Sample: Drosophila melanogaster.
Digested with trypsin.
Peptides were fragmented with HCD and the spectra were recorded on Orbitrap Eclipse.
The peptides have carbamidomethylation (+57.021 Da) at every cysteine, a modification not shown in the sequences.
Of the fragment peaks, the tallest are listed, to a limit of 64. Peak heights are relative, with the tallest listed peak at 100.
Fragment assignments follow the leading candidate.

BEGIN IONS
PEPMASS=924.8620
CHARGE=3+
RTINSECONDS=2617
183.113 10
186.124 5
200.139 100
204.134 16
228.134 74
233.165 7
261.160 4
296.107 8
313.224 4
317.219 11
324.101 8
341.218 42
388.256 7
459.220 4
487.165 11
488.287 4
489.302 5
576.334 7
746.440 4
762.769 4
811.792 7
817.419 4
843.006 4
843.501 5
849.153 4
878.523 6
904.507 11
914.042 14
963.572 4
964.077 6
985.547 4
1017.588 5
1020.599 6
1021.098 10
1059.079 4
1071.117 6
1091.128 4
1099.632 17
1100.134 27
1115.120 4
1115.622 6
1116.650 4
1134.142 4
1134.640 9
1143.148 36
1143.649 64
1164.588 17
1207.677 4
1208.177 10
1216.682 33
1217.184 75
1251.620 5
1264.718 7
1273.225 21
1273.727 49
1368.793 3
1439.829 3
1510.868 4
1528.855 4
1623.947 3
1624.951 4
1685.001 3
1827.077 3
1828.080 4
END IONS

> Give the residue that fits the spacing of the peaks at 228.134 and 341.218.
The separation is 113.084, consistent with leucine or isoleucine (L/I) at residue mass 113.084.

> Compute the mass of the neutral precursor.
Using (m/z − 1.00728) × 3, the mass is 2771.564 Da.

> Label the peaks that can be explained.
  204.13 y(2)
  317.22 y(3)
  388.26 y(4)
  489.30 y(5)
  576.33 y(6)
  746.44 y(8)
  904.51 y(10)
  1017.59 y(11)
  1685.00 y(18)
  843.01 y(18)²⁺
  878.52 y(19)²⁺
  1827.08 y(20)
  914.04 y(20)²⁺
  963.57 y(21)²⁺
  1020.60 y(22)²⁺
  1071.12 y(23)²⁺
  1099.63 y(24)²⁺
  1143.15 y(25)²⁺
  1216.68 y(26)²⁺
  1273.23 y(27)²⁺
  849.15 y(27)³⁺
  228.13 b(2)
  341.22 b(3)
  488.29 b(4)
  186.12 y(2)-H2O
  1091.13 y(24)-NH3²⁺
  1134.64 y(25)-NH3²⁺
  1207.68 y(26)-H2O²⁺
  1208.18 y(26)-NH3²⁺
  1264.72 y(27)-NH3²⁺
  200.14 a(2)
  313.22 a(3)
  233.17 LF-CO internal
  261.16 LF internal
  843.50 y(18)²⁺ iso1
  964.08 y(21)²⁺ iso1
  1021.10 y(22)²⁺ iso1
  1100.13 y(24)²⁺ iso1
  1143.65 y(25)²⁺ iso1
  1217.18 y(26)²⁺ iso1
  1273.73 y(27)²⁺ iso1
  1828.08 y(20) iso1

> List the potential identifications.
NILFSGTNVAAGKARGVVIGTGLSTAIGK (confidence 99%)